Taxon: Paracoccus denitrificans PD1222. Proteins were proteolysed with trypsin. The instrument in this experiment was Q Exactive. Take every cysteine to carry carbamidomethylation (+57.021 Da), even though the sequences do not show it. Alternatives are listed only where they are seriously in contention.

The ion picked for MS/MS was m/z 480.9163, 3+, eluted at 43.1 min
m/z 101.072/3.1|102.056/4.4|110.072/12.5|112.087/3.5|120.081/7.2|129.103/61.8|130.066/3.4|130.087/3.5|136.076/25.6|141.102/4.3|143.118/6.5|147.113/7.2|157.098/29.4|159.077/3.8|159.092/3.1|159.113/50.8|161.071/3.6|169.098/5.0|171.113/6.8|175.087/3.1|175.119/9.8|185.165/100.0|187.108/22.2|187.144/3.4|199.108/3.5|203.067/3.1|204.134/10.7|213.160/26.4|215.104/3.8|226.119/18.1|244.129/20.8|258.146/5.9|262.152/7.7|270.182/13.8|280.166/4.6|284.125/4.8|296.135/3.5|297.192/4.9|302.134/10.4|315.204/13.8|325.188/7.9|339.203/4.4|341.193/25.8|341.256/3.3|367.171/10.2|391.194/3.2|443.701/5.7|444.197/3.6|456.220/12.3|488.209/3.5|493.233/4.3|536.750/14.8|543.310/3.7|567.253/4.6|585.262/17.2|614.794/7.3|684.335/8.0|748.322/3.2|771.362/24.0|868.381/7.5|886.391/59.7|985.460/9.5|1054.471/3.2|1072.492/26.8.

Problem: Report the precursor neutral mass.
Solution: 1439.727 Da, obtained as 3 × (m/z − 1.00728).

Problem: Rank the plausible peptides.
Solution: VLGVSVDSVEDHGK (near certain, 99%)

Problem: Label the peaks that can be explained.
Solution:
147.113	y1 +K
204.134	y2 +G
341.193	y3 +H
456.220	y4 +D
585.262	y5 +E
684.335	y6 +V
771.362	y7 +S
886.391	y8 +D
443.701	y8^2
985.460	y9 +V
493.233	y9^2
1072.492	y10 +S
536.750	y10^2
391.194	y11^3 +V
614.794	y12^2 +G
213.160	b2 +VL
270.182	b3 +G
129.103	y1-H2O
130.087	y1-NH3
187.108	y2-NH3
567.253	y5-H2O
868.381	y8-H2O
1054.471	y10-H2O
185.165	a2
143.118	internal-LG-CO
157.098	internal-GV
171.113	internal-LG
203.067	internal-DS
215.104	internal-VD
226.119	internal-GVS-H2O
244.129	internal-GVS
284.125	internal-SVD-H2O
302.134	internal-SVD
102.056	immonium E
110.072	immonium H